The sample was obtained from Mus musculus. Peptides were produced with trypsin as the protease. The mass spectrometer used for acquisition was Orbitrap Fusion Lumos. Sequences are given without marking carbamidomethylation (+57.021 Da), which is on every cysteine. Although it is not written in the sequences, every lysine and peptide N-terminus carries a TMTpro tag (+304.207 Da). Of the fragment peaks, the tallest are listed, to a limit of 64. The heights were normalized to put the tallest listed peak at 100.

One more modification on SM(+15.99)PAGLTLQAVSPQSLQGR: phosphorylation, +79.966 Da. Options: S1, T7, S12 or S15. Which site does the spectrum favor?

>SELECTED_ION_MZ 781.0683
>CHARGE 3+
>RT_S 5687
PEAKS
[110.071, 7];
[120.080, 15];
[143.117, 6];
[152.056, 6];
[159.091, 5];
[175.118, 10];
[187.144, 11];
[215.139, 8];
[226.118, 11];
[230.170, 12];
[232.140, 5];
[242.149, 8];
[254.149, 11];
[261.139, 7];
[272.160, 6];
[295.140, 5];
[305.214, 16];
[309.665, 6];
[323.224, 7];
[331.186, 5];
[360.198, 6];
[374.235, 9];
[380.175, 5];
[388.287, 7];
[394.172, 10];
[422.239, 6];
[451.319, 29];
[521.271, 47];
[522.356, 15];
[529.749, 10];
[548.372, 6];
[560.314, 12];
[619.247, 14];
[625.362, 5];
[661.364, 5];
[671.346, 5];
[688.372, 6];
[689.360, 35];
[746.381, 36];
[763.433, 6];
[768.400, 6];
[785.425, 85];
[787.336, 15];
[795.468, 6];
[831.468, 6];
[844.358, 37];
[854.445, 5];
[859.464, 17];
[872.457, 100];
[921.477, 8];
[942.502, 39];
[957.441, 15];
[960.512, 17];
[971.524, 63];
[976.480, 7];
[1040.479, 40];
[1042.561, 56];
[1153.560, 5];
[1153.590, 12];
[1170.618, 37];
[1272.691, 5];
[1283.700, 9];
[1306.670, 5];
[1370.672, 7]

The modification lies on S1, hence S(+79.97)M(+15.99)PAGLTLQAVSPQSLQGR. The ions b4 at 787.336, b5 at 844.358 and b6 at 957.441 fit S1 and not T7. ion(s): y8 at 872.457, y9 at 971.524 and y10 at 1042.561 | fits: S1 | does not fit: S12. y7 at 785.425, y8 at 872.457 and y9 at 971.524 can be explained by S1 but not by S15.

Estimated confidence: near certain
Annotated peaks: {"y1": 175.118, "LT-CO internal": 187.144, "LT internal": 215.139, "PQ internal": 226.118, "y2": 232.140, "LQ internal": 242.149, "GLT-H2O internal": 254.149, "GLT internal": 272.160, "whole tag": 305.214, "y3": 360.198, "b2-H3PO4": 521.271, "y5": 560.314, "b2": 619.247, "y6-NH3": 671.346, "y6": 688.372, "b4-H3PO4": 689.360, "b5-H3PO4": 746.381, "y7-NH3": 768.400, "y7": 785.425, "b4": 787.336, "b5": 844.358, "y8-H2O": 854.445, "b6-H3PO4": 859.464, "y8": 872.457, "b6": 957.441, "b7-H3PO4": 960.512, "y9": 971.524, "b7-H2O": 1040.479, "y10": 1042.561, "b8-H2O": 1153.560, "y11-NH3": 1153.590, "y11": 1170.618, "b10-H3PO4": 1272.691, "y12": 1283.700, "b10-CH4SO": 1306.670, "b10": 1370.672}